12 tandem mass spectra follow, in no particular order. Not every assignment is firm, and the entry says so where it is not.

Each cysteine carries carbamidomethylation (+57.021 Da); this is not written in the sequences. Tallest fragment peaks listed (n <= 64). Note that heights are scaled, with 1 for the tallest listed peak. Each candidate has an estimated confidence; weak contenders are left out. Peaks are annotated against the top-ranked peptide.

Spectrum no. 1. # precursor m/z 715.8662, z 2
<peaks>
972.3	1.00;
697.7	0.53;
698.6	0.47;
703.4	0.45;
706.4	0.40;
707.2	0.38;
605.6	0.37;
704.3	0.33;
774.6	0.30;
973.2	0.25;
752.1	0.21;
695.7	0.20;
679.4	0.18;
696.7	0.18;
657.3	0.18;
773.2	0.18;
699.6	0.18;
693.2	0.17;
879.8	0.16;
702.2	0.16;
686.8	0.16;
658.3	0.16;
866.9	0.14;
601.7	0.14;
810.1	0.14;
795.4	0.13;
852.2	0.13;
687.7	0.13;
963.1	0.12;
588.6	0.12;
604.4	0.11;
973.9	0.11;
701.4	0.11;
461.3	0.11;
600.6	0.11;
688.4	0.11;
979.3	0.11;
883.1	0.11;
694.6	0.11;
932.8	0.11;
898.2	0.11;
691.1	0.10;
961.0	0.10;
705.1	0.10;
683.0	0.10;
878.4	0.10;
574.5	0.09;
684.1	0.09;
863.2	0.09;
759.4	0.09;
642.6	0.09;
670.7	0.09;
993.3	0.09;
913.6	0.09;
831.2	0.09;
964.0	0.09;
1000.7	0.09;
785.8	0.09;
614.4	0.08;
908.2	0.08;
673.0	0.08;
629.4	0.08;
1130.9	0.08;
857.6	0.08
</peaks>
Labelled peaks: y4 461.3, y5 574.5, b6 657.3, y7 774.6, b8 857.6
Peptide: NGEQDISILTGQR
How sure: 0.40
Also possible: anything else (0.60)
Precursor neutral mass: 1429.718 Da

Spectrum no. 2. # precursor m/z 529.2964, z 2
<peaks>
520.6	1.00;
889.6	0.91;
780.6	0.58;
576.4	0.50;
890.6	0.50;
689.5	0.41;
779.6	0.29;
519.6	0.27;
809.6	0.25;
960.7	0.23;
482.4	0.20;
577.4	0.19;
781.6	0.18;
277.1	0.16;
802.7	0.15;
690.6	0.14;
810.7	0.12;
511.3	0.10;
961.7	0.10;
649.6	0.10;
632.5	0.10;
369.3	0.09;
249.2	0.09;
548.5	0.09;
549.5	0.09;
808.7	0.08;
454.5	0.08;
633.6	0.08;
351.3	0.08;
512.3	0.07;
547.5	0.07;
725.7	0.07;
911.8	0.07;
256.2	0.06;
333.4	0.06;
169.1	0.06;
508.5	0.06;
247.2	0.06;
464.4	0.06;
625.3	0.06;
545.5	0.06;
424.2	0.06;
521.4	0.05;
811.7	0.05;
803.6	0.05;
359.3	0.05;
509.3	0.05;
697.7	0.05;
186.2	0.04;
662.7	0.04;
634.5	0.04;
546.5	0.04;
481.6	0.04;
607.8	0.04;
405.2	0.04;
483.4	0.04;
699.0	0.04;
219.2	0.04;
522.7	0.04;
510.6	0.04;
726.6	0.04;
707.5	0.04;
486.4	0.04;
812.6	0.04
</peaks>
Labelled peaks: no assignments
Peptide: unknown
Precursor neutral mass: 1056.578 Da

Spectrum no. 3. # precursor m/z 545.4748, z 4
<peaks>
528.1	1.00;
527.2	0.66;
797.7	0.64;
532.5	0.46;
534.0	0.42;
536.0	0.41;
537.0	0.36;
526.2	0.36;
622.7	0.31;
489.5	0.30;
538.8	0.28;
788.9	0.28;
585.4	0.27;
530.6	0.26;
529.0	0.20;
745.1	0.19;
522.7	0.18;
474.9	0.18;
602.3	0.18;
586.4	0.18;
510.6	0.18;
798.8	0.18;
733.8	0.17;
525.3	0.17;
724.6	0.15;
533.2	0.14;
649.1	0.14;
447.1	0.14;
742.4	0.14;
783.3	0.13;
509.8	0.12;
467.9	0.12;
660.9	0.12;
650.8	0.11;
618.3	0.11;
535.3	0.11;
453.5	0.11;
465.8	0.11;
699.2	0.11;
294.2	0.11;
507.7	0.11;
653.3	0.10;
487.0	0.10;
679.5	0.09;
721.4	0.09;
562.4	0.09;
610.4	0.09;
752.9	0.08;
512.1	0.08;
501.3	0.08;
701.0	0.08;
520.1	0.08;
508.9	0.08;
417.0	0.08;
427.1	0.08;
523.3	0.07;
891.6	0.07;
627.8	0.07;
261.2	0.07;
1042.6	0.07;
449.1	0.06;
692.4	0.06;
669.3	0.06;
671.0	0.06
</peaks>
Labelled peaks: no assignments
Peptide: unassigned
Precursor neutral mass: 2177.870 Da

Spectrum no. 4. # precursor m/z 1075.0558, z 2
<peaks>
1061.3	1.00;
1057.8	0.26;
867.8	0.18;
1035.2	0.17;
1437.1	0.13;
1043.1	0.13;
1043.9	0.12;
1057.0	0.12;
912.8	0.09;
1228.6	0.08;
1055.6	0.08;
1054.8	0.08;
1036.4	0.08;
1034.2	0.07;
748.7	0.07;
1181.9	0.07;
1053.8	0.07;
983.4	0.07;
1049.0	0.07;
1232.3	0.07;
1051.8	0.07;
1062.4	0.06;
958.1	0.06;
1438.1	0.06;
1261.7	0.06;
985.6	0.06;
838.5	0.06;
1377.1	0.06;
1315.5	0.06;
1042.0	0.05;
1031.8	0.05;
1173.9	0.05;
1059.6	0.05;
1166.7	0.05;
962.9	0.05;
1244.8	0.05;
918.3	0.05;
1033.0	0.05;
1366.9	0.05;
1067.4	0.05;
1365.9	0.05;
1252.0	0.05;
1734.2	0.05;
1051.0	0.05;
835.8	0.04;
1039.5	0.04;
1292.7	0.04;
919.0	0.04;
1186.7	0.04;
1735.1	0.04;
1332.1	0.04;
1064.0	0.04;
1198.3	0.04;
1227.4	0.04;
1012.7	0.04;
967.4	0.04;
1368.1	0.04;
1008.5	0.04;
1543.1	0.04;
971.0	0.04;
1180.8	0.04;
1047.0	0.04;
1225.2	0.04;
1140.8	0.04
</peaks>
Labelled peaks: y6 748.7, y16 2+ 867.8, y9 1051.8, y10 1180.8, b12-NH3 1228.6, y11 1252.0, y12 1365.9, y12 13C 1366.9, y13 1437.1, y13 13C 1438.1, y16 1734.2, y16 13C 1735.1
Peptide: LSNTPSIANAEM[+15.9949]GVLSM[+15.9949]LLR
How sure: 0.70
Also possible: anything else (0.30)
Precursor neutral mass: 2148.097 Da

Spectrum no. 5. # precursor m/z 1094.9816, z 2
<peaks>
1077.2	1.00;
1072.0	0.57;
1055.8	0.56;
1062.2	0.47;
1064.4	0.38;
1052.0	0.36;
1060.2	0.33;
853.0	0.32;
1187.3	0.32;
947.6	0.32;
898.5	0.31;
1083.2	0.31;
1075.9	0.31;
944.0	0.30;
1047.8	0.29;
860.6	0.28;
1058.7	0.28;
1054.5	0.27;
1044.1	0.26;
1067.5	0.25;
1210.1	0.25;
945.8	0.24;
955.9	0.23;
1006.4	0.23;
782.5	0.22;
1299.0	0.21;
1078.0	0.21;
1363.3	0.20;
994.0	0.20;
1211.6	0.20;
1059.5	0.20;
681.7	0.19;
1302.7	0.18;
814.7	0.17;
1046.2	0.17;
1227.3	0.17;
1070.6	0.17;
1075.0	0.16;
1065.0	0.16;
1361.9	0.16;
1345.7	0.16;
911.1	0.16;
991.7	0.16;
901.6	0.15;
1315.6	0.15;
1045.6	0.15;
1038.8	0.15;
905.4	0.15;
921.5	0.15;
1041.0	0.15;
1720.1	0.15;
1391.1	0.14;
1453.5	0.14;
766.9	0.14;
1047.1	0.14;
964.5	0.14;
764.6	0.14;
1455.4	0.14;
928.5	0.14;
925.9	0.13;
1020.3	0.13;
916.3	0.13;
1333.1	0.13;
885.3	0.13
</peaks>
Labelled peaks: no assignments
Peptide: not identified
Precursor neutral mass: 2187.949 Da

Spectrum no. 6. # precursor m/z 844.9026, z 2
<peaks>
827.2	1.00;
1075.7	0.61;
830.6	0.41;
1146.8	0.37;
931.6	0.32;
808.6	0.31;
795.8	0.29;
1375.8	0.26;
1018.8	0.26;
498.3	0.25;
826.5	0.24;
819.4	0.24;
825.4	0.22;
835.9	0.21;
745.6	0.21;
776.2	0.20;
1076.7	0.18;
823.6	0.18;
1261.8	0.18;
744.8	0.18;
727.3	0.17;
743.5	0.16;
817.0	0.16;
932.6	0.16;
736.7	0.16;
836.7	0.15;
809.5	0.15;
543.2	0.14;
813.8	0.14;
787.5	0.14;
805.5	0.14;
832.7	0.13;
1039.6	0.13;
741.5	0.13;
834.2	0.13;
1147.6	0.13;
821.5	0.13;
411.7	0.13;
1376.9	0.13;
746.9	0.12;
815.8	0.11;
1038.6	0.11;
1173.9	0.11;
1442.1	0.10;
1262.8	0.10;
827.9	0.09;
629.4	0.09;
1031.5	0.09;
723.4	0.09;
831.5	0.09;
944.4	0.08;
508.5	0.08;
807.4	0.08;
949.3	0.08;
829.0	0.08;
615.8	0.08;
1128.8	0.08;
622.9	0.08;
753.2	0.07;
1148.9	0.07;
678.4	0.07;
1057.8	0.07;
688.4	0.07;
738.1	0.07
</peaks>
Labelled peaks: y4 498.3, y14 2+ 688.4, b8-NH3 741.5, y7 743.5, y16 2+ 795.8, y8 830.6, y8 13C 831.5, y9 931.6, y9 13C 932.6, y10 1018.8, y11-H2O 1057.8, y11 1075.7, y11 13C 1076.7, y12-H2O 1128.8, y12 1146.8, y12 13C 1147.6, y13 1261.8, y13 13C 1262.8, y14 1375.8, y14 13C 1376.9
Peptide: VTLNDAGSTSGSTSYTK
How sure: 0.50
Also possible: VTLNDAGSTSSGTSYTK (0.40)
Precursor neutral mass: 1687.791 Da

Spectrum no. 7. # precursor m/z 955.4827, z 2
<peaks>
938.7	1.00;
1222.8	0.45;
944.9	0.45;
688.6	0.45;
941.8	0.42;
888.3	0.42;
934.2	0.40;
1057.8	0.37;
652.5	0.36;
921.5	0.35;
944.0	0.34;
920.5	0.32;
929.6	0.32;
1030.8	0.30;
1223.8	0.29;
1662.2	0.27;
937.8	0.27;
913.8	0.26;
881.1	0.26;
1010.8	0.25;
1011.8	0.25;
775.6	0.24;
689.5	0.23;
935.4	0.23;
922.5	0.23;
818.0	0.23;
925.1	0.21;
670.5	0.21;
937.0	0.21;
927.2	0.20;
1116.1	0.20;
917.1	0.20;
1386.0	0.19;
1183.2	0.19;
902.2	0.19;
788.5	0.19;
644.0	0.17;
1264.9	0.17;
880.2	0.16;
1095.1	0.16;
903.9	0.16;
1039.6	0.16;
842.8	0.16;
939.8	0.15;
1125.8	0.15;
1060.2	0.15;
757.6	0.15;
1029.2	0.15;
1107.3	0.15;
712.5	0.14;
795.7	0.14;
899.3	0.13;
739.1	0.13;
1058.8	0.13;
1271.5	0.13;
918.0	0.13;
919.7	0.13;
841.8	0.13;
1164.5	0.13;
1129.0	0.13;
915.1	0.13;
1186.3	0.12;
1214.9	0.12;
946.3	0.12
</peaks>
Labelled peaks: no assignments
Peptide: unknown
Precursor neutral mass: 1908.951 Da

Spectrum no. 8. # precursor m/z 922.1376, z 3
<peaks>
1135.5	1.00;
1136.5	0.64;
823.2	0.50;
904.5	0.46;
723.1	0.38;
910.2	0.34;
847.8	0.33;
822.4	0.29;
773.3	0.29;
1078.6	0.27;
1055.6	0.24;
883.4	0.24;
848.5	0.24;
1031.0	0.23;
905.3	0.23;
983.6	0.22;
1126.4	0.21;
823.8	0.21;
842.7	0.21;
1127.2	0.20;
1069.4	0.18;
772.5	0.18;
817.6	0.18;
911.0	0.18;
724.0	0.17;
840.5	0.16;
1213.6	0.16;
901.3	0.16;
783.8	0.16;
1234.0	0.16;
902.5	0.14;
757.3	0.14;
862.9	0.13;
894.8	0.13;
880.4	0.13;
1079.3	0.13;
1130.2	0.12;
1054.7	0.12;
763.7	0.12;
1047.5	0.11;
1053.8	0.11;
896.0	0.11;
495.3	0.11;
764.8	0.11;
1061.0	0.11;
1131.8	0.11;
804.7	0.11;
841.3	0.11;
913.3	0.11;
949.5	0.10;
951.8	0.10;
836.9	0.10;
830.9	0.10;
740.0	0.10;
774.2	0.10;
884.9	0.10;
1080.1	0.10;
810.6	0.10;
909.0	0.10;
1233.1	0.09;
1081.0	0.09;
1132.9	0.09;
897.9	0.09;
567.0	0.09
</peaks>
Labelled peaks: no assignments
Peptide: none found
Precursor neutral mass: 2763.391 Da

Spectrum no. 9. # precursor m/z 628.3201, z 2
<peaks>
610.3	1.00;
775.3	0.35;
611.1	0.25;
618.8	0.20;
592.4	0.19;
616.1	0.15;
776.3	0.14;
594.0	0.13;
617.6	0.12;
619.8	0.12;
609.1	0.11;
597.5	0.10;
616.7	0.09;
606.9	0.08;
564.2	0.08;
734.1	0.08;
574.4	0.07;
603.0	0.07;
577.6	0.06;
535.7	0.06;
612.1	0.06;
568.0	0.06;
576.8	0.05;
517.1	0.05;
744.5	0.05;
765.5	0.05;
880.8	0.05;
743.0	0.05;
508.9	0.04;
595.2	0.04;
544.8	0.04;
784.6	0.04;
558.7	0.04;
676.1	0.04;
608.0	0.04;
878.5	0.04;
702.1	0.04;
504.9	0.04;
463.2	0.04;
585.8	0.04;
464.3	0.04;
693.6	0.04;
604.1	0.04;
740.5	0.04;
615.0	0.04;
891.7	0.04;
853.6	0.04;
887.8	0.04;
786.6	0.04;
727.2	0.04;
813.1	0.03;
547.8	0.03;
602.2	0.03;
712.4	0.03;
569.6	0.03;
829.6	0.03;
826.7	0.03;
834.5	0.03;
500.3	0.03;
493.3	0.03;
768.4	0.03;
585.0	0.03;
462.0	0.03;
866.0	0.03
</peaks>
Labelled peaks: no assignments
Peptide: none found
Precursor neutral mass: 1254.626 Da

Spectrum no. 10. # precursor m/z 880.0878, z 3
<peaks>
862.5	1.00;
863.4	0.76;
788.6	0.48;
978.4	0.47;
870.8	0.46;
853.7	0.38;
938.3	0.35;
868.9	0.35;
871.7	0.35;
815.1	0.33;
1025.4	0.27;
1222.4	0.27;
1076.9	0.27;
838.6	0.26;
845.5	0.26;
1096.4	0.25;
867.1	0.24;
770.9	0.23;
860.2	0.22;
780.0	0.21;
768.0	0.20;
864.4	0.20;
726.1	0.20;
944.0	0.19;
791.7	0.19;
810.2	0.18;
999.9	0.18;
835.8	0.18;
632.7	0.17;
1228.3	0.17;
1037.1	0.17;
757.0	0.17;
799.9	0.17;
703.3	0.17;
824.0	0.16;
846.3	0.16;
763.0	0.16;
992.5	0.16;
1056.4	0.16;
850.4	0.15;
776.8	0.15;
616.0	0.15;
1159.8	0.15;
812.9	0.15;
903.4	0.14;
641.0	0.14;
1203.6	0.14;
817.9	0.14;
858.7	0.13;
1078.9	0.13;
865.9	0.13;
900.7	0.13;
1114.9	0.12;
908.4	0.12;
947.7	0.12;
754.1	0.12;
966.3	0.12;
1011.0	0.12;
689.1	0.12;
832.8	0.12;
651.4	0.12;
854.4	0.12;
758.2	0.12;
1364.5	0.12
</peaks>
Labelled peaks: no assignments
Peptide: unknown
Precursor neutral mass: 2637.242 Da

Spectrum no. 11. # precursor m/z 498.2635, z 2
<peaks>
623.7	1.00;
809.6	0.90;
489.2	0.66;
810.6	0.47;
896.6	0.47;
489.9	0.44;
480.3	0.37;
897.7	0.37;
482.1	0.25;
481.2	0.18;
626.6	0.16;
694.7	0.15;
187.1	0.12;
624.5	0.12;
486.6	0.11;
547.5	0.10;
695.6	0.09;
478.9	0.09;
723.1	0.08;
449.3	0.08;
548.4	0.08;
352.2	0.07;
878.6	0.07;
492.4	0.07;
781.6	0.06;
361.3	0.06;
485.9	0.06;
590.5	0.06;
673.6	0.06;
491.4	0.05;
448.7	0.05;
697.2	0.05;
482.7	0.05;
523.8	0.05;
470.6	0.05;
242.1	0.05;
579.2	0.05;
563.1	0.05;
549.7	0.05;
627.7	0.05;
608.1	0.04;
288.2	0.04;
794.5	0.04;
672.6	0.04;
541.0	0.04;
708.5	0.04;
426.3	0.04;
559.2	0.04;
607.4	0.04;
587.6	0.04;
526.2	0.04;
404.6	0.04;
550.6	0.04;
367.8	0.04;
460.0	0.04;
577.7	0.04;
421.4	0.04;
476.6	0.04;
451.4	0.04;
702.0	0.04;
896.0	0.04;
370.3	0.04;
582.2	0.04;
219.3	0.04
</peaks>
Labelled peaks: b2 187.1, y3 361.3, b4 449.3, precursor-H2O 2+ 489.2, y4 547.5, a5 607.4, y5 694.7, a6 708.5, y6 809.6, y6 13C 810.6, y7-H2O 878.6, y7 896.6
Peptide: VSDFWTIK
How sure: 0.55
Also possible: anything else (0.45)
Precursor neutral mass: 994.512 Da

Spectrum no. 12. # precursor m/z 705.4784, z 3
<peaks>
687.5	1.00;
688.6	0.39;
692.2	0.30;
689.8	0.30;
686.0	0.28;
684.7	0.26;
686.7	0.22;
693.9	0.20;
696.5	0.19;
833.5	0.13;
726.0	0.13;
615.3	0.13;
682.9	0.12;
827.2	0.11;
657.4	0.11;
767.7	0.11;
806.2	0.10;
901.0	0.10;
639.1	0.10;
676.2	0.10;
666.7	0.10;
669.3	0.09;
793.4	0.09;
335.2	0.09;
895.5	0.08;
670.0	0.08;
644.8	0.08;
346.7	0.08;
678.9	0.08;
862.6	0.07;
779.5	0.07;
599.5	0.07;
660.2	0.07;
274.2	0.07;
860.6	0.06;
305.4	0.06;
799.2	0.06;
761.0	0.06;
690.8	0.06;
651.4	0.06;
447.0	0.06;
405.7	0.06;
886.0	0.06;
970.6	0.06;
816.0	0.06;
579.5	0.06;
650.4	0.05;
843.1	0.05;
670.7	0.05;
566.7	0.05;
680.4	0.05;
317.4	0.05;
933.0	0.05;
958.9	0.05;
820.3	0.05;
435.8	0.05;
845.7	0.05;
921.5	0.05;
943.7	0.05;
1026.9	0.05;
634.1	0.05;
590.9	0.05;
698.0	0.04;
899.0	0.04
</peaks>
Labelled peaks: no assignments
Peptide: no reliable match
Precursor neutral mass: 2113.413 Da

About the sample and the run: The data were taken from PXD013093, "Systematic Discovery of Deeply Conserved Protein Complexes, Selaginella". The sample derives from Selaginella moellendorffii. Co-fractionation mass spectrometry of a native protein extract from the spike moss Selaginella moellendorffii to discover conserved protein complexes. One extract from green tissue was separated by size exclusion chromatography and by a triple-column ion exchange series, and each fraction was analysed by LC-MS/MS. Protein cleavage by trypsin. The instrument was Orbitrap Fusion Lumos. The fragment scans are low resolution (about ±0.5 m/z).